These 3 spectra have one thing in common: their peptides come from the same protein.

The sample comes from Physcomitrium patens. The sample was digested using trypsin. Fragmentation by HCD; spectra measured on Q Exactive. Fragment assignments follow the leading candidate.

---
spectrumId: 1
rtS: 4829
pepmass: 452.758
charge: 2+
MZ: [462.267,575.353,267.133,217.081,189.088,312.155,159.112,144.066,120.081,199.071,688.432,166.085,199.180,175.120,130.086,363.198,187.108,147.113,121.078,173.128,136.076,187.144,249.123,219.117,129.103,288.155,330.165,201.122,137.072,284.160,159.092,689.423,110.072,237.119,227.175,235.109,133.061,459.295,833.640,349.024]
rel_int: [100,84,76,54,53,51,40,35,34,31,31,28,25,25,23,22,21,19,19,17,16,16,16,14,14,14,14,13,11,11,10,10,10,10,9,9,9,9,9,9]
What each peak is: 175.120 = y1 +R, 363.198 = y3 +TS, 462.267 = y4 +V, 575.353 = y5 +I, 688.432 = y6 +L, 217.081 = b2 +DT, 330.165 = b3 +L, 199.071 = b2-H2O, 312.155 = b3-H2O, 189.088 = a2, 173.128 = VT-CO internal, 199.180 = LI-CO internal, 201.122 = VT internal, 227.175 = LI internal, 288.155 = VTS internal
Likeliest peptide: DTLIVTSR (99%)

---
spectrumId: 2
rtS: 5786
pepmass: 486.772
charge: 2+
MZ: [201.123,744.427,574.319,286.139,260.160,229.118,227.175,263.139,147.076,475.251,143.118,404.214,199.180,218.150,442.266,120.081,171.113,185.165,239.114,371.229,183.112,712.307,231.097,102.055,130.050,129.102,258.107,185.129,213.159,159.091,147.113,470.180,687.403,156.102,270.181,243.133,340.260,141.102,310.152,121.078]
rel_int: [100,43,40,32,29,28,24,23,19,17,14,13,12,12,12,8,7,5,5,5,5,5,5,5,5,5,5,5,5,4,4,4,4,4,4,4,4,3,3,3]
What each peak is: 147.113 = y1 +K, 218.150 = y2 +A, 404.214 = y4 +GE, 475.251 = y5 +A, 574.319 = y6 +V, 687.403 = y7 +I, 744.427 = y8 +G, 229.118 = b2 +DL, 286.139 = b3 +G, 129.102 = y1-H2O, 201.123 = a2, 143.118 = LG-CO internal, 171.113 = LG internal, 185.165 = IV-CO internal, 213.159 = IV internal, 258.107 = AGE internal, 270.181 = GIV internal, 102.055 = immonium E
Likeliest peptide: DLGIVAGEAK (99%)

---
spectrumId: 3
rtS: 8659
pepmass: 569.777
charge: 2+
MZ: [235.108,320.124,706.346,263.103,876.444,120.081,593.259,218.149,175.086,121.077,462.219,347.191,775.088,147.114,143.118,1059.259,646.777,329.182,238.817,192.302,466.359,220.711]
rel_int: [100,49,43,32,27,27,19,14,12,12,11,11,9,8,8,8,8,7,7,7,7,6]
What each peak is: 147.114 = y1 +K, 218.149 = y2 +A, 347.191 = y3 +E, 462.219 = y4 +D, 593.259 = y5 +M, 706.346 = y6 +I, 876.444 = y8 +GI, 263.103 = b2 +DF, 320.124 = b3 +G, 329.182 = y3-H2O, 235.108 = a2, 120.081 = immonium F
Likeliest peptide: DFGIIMDEAK (99%)

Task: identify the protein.
L-threonate dehydrogenase (LOC112275917, A0A2K1IJ05).

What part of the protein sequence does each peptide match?
DFGIIMDEAK (250-259), DLGIVAGEAK (566-575), DTLIVTSR (1005-1012).

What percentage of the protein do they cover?
Sequence coverage is 2% (28 of 1399 residues).